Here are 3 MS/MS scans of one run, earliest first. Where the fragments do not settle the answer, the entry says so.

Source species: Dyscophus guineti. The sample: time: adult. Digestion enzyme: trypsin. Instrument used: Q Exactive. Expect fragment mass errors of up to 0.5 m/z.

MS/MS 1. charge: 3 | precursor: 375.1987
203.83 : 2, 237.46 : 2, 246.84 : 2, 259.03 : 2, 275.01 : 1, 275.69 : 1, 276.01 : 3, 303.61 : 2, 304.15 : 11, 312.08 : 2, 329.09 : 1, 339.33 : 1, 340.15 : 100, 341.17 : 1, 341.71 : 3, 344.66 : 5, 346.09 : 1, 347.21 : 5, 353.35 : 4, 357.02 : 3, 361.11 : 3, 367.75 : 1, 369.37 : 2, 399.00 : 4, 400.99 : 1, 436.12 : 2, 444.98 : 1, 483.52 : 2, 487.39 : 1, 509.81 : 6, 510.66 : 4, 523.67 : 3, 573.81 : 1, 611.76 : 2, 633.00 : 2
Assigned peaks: none
Sequence: not identified

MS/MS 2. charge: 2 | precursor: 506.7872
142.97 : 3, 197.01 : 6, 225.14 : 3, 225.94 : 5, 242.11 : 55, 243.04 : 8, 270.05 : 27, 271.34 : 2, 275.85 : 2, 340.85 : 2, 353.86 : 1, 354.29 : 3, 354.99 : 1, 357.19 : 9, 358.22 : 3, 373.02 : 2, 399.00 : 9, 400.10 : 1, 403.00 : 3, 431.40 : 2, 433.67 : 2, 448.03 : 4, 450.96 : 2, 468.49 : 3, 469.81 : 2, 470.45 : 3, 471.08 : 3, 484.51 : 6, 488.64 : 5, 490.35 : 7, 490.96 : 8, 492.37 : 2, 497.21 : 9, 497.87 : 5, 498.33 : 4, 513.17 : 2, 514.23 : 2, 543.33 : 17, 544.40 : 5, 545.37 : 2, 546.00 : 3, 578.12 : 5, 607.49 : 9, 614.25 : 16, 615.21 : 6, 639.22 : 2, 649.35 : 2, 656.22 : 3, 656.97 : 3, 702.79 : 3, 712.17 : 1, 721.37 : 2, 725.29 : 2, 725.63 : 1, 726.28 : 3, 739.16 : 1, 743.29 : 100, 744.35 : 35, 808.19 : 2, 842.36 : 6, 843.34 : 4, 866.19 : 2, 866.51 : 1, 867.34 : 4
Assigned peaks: none
Sequence: none found

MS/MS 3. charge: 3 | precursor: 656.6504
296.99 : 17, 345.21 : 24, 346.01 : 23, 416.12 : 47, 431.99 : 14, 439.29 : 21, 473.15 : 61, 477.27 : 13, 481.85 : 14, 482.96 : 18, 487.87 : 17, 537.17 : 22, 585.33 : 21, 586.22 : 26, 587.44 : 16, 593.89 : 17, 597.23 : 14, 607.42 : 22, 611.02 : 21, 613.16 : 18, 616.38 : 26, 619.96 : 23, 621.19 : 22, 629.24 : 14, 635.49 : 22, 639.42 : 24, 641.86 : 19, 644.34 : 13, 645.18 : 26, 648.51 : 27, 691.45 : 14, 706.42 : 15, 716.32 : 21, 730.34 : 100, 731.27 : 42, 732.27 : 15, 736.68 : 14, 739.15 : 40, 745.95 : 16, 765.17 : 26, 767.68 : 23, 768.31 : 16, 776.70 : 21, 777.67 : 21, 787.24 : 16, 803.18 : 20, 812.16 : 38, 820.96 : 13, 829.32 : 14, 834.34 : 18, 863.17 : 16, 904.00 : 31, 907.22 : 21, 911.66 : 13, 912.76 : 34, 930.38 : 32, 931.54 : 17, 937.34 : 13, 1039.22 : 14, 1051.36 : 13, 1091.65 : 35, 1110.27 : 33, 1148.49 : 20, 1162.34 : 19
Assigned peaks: 345.21 y3 +PTK | 416.12 y4 +A | 473.15 y5 +G | 586.22 y6 +L | 730.34 y8 +GS | 930.38 y10 +SI | 777.67 y15++ | 619.96 b11++ | 648.51 b12++ +G | 776.70 b15++ +SLG | 812.16 b16++ +A | 739.15 b14-H2O++ | 731.27 y8 iso1 | 931.54 y10 iso1
Sequence: GMKPGM[+15.9949]SWM[+15.9949]SIGSLGAPTK
Match probability: 40%
Close rivals: GM[+15.9949]KPGM[+15.9949]SWMSIGSLGAPTK - 30%; GM[+15.9949]KPGMSWM[+15.9949]SIGSLGAPTK - 15%
Source protein: PRIT domain-containing protein (A0AAU7BBB6)